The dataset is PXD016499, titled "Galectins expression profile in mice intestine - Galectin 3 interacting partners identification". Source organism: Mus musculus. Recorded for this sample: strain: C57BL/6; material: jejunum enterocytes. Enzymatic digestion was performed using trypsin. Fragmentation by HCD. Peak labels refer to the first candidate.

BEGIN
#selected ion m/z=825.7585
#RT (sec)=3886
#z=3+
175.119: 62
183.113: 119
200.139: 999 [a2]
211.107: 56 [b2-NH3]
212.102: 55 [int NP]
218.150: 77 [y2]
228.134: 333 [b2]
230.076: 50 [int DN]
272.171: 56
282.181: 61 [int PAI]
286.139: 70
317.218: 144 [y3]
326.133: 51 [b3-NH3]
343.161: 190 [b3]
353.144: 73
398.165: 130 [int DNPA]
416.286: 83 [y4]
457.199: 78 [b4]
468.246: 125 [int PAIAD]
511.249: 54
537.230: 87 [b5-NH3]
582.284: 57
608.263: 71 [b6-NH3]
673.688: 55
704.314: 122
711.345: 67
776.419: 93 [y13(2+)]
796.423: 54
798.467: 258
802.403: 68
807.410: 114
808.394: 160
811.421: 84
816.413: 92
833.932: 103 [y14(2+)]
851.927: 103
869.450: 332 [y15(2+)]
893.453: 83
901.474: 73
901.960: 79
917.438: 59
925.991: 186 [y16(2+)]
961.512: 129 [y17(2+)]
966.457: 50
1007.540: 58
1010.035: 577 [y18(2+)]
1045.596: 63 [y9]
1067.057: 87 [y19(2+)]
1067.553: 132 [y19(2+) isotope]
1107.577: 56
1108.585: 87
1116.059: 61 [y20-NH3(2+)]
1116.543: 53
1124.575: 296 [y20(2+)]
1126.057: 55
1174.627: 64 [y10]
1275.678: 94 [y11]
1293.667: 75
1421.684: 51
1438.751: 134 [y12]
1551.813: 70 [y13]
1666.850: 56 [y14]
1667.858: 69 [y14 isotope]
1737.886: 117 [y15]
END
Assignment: NIDNPAIADIYTEHAH(+57.02)QVVVAK
Probability correct: 0.35
Other contenders: NIDNPAIADIYTEH(+57.02)AHQVVVAK, 0.35; another sequence or form, 0.30
Localization is not certain.
Measured neutral mass: 2474.254 Da